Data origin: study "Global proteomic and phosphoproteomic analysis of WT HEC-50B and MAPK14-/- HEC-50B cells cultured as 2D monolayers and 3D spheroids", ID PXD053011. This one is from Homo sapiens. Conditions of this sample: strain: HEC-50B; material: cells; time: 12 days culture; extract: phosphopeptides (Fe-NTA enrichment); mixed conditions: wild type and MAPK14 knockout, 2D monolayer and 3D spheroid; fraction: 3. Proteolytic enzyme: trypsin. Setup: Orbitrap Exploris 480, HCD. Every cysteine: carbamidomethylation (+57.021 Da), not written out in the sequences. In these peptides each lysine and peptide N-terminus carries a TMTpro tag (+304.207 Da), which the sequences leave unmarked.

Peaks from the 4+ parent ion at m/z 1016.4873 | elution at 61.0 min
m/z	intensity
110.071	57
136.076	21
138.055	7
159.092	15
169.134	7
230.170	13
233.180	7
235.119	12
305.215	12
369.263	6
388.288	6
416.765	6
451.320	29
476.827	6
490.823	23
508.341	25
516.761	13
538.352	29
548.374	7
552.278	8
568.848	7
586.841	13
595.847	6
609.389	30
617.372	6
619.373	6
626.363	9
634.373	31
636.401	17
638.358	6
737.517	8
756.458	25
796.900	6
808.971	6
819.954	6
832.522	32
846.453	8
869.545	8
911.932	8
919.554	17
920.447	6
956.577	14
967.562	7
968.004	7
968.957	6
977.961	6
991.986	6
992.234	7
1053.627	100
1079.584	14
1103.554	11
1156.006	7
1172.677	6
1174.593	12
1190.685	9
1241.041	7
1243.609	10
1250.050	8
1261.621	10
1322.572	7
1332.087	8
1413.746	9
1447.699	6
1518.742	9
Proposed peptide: KSGVSS[Phospho]DNEDDDDEEDGNYLHPSLFASK
Confidence: 0.50
Next best: KSGVS[Phospho]SDNEDDDDEEDGNYLHPSLFASK (0.35); something unlisted (0.15)
The doubt is over which residue is modified.
Measured neutral mass: 4061.920 Da
Peaks accounted for for the leading candidate:
- y7, 1053.627
- H immonium, 110.071
- y3, 609.389
- y1, 451.320
- y2, 538.352
- y4, 756.458
- b4++, 490.823
- Y immonium, 136.076
- y6, 956.577
- y8-H2O++, 586.841
- whole tag, 305.215
- int HP, 235.119
- b7-H3PO4++, 626.363
- y8, 1190.685
- y5, 869.545
- b1, 737.517
- b18-H3PO4++, 1250.050
- parent-H3PO4++++ M+1, 992.234
- b6-H3PO4++, 568.848
- b13-H3PO4++, 977.961
- b12-H3PO4++, 920.447
- y8++, 595.847
- b9++, 796.900
- b1++, 369.263
- parent-H3PO4++++, 991.986
- y8-H2O, 1172.677